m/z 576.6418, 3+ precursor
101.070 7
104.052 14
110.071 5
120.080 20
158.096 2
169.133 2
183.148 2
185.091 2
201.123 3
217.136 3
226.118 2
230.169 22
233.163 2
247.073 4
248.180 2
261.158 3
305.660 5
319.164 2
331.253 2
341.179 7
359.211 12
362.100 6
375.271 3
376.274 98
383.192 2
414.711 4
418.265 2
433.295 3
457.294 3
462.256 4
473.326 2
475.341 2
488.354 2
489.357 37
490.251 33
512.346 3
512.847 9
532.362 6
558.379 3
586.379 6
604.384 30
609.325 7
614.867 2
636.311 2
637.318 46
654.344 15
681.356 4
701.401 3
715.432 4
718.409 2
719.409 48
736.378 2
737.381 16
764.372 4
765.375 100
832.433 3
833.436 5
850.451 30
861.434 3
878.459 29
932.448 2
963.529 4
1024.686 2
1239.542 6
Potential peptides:
- [+229.1629]-EMFQIMDDIK[+229.1629], confident, 99%
Molecular formula: C71[13C]8H128N14[15N]2O22S2
Calculated monoisotopic mass: 1726.9040 Da
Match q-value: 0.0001
Protein: Alanine--glyoxylate aminotransferase (AGXT, P41689)
Taxon: Felis catus
Neutral mass: 1726.904 Da
Stretches of unproven order: none
Peak assignments:
- 101.070: imm. Q
- 104.052: imm. M
- 120.080: imm. F
- 230.169: tag ion
- 247.073: int MD
- 359.211: b1
- 362.100: int MDD
- 376.274: y1
- 462.256: a2
- 489.357: y2
- 490.251: b2
- 586.379: y3-H2O
- 604.384: y3
- 609.325: a3
- 637.318: b3
- 701.401: y4-H2O
- 719.409: y4
- 737.381: a4
- 765.375: b4
- 832.433: y5-H2O
- 850.451: y5
- 861.434: b5-NH3
- 878.459: b5
- 963.529: y6
- 1239.542: b8

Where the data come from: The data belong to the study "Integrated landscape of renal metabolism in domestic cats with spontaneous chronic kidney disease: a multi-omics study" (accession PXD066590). The origin of the sample is Felis catus. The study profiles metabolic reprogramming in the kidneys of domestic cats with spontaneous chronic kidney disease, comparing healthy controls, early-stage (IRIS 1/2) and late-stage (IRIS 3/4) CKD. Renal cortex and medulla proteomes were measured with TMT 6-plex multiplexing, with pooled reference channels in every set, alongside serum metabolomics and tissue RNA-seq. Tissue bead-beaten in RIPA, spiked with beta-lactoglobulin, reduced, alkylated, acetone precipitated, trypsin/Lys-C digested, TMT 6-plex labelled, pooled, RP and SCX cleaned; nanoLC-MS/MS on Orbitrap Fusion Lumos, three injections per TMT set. Sample details: material: kidney cortex. The peptides come from proteins digested with trypsin. The data come from Orbitrap Fusion Lumos.